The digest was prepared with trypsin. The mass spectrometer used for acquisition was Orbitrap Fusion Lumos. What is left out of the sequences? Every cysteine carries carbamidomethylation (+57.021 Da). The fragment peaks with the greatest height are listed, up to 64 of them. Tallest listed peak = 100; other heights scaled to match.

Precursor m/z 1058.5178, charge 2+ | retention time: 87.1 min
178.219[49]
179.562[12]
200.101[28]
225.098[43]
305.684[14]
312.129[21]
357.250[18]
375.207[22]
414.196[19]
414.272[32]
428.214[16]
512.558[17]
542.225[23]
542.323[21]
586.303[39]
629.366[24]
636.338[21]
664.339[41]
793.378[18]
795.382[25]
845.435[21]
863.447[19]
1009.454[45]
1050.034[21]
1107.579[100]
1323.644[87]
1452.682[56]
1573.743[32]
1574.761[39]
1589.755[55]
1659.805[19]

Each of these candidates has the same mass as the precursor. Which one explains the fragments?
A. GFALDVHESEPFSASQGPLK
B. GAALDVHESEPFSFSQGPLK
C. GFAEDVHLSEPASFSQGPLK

Answer: B

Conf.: 99%
Peak identities: 1107.579 is y10+, 1323.644 is y12+, 1452.682 is y13+, 1589.755 is y14+, 1009.454 is b10+, 664.339 is b7+, 414.272 is y4+, 200.101 is b3+, 795.382 is y14++, 629.366 is y6+, 845.435 is y8-H2O+, 542.323 is y5+, 863.447 is y8+, 793.378 is b8+, 357.250 is y3+, 428.214 is b5+